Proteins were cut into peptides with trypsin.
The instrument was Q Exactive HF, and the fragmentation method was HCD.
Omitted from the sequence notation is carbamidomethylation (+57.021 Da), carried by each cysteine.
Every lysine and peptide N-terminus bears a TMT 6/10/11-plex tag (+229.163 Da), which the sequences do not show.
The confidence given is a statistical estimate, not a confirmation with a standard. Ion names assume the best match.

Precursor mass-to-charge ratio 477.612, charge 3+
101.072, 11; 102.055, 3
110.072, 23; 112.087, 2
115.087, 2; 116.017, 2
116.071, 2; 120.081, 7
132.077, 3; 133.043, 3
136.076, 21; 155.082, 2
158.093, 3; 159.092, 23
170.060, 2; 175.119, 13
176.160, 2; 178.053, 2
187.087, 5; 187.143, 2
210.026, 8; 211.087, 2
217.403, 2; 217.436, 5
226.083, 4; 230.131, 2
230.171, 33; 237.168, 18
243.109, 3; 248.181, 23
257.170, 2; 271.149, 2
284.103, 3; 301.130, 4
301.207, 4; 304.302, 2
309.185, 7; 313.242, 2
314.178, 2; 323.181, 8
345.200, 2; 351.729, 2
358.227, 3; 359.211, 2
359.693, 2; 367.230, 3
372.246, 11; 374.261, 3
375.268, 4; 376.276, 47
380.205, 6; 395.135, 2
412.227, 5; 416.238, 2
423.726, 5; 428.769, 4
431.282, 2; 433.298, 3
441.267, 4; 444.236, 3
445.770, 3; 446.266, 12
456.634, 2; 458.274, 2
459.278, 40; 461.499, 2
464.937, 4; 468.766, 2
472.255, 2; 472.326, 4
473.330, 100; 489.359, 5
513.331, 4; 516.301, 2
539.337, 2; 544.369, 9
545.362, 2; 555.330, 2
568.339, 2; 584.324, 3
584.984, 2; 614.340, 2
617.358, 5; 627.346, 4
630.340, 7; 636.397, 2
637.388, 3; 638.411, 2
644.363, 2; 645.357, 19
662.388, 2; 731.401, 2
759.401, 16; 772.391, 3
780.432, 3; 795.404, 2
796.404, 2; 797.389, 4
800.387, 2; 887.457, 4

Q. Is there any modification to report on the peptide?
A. The answer is no.

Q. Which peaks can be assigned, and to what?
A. {"imm. Q": 101.072, "imm. W": 159.092, "cleaved tag": 230.171, "y2^2": 237.168, "int. NQ": 243.109, "int. WN": 301.130, "b1": 301.207, "b2": 372.246, "y1": 376.276, "a3": 431.282, "b3-H2O": 441.267, "b3": 459.278, "y2": 473.330, "y3": 544.369, "a4": 617.358, "b4-H2O": 627.346, "b4": 645.357, "a5": 731.401, "b5": 759.401, "b6": 887.457}

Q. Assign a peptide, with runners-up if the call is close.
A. {"AASWNQAPK": "99%"}